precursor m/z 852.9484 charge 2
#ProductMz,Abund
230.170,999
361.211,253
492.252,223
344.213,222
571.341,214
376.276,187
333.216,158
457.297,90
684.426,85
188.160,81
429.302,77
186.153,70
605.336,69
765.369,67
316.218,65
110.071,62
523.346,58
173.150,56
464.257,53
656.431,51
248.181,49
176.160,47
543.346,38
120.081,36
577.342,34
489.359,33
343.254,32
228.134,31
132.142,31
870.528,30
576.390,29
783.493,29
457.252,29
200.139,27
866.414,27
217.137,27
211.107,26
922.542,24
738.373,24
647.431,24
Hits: {"[+229.1629]-MMLC[+57.0215]TTSQFK[+229.1629]": 0.99}
Modified residues: a TMT 6/10/11-plex tag on the N-terminus, carbamidomethylation on C4 and a TMT 6/10/11-plex tag on K10
Cleavages seen: 7 of 9
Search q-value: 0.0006
Measured neutral mass: 1703.882 Da
Order not fixed by the main ion series: T6-Q8
Fragment annotation:
imm F: 120.081
cleaved tag: 230.170
a1: 333.216
b1: 361.211
y1: 376.276
a2: 464.257
b2: 492.252
y2: 523.346
a3: 577.342
b3: 605.336
b4: 765.369
b5: 866.414

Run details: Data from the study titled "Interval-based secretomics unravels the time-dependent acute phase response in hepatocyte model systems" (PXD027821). Derived from Homo sapiens. Sample details: material: secretome (cell culture supernatant). The protease here was trypsin. MS instrument: Q Exactive.